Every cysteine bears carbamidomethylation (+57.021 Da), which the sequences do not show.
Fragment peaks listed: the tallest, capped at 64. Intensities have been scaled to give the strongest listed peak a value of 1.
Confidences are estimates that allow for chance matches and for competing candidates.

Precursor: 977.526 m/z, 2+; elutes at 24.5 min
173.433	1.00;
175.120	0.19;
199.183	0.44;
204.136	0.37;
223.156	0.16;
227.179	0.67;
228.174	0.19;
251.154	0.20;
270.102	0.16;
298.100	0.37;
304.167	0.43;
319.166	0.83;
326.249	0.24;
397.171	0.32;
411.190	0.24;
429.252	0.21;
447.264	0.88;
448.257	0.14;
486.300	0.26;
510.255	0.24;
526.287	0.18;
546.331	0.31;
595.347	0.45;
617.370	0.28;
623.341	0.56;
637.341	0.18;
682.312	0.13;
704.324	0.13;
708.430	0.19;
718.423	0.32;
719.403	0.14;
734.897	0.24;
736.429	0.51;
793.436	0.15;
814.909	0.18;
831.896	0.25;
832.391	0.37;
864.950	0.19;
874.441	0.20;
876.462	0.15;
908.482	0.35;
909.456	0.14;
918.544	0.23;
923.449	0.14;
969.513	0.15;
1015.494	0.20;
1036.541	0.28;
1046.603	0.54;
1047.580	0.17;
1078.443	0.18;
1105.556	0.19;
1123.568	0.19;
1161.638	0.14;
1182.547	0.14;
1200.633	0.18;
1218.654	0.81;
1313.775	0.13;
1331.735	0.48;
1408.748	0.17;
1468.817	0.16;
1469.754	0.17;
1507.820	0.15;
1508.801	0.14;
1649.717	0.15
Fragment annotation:
- 199.183: a2
- 204.136: y2
- 227.179: b2
- 228.174: internal-VK
- 251.154: internal-HL
- 298.100: internal-CH
- 319.166: y3
- 326.249: b3
- 397.171: internal-VCH
- 411.190: internal-CHL
- 429.252: y4-H2O
- 447.264: y4
- 510.255: b10-NH3²⁺
- 546.331: y5
- 595.347: a5
- 617.370: y6
- 623.341: b5
- 708.430: a6
- 718.423: y7
- 734.897: y15²⁺
- 736.429: b6
- 814.909: y16²⁺
- 908.482: b8
- 918.544: y9
- 1036.541: b10
- 1046.603: y11
- 1105.556: b11-H2O
- 1123.568: b11
- 1161.638: y12
- 1200.633: y13-H2O
- 1218.654: y13
- 1331.735: y14
- 1408.748: b14
- 1507.820: b15
Rank 1: IIVCHLGN(+0.98)GASITAVKDGK, probability 0.99
Modified residues: deamidation on N8; Calculated monoisotopic mass: 1953.0353 Da; Explained intensity: 65%; Cleavages seen: 15 of 18; Protein: Acetate kinase (ackA, Q8RED7); Location: 204-222; Protein's organism: Fusobacterium nucleatum; Measured neutral mass: 1953.037 Da; Residues whose order the peaks leave open: G9-A10, G18-K19

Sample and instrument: In terms of species, the sample is from Fusobacterium nucleatum subsp. nucleatum ATCC 23726. Recorded for this sample: strain: ATCC 23726. Proteolytic enzyme: trypsin. MS instrument: Orbitrap Fusion | fragmentation: HCD.